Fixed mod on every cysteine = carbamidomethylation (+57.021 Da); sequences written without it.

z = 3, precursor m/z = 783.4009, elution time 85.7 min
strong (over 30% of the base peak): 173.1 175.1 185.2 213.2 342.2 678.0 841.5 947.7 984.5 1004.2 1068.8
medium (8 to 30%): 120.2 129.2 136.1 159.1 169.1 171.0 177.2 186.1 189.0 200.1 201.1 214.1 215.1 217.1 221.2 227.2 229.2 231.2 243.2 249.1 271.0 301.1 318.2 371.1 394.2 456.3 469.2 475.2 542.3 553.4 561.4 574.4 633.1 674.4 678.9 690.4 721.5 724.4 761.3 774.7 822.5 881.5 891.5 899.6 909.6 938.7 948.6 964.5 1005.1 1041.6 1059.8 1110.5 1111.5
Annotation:
- 947.7: y17++
- 185.2: a2
- 213.2: b2
- 1068.8: y19++
- 342.2: b3
- 175.1: y1
- 841.5: y15++
- 1004.2: y18++
- 678.0: y12++
- 120.2: imm F
- 909.6: y8
- 721.5: y6
- 574.4: y5
- 475.2: y4
- 891.5: y8-H2O
- 822.5: y7
Proposed peptides:
- LVELPDDPDRAAFSTFVTAQR | 99%
Elemental formula: C104H162N28O34
Precursor error: +0.0 ppm
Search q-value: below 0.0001
Organism: Mycolicibacterium smegmatis
Precursor neutral mass: 2347.181 Da

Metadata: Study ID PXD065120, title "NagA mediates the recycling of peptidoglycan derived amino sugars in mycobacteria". The origin of the sample is Mycolicibacterium smegmatis. Recorded for this sample: material: whole cells; medium: Middlebrook 7H9; time: mid-exponential phase (OD600 0.8); genotype: nagA deletion mutant. The enzyme used for digestion was trypsin. The measurements were made on Orbitrap Fusion. The fragment scans are low resolution (about ±0.5 m/z).